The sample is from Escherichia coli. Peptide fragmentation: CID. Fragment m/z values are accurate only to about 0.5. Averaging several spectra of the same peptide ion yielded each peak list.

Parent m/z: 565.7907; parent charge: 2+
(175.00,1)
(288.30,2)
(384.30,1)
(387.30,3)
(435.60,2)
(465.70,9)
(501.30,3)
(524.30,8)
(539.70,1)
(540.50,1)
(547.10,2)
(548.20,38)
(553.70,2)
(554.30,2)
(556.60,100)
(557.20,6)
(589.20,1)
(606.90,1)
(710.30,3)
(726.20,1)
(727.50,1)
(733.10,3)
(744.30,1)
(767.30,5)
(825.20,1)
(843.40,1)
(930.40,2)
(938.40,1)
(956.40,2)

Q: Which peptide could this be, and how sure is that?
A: {"EAYGWHVIR": "confident"}

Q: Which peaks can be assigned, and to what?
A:
ion	m/z
precursor-H2O++	556.60
y7++	465.70
y4	524.30
y6	767.30
y8++	501.30
y5	710.30
y3	387.30
y7	930.40
b6	744.30

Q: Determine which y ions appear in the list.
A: y3, y4, y5, y6, y7 and y8.

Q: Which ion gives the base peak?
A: m/z 556.60 is identified as precursor-H2O++, representing the whole peptide after loss of water.

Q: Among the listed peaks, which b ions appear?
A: b6.

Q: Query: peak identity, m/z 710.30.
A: The signal at m/z 710.30 is annotated y5: the last 5 residues (WHVIR), charge 1+.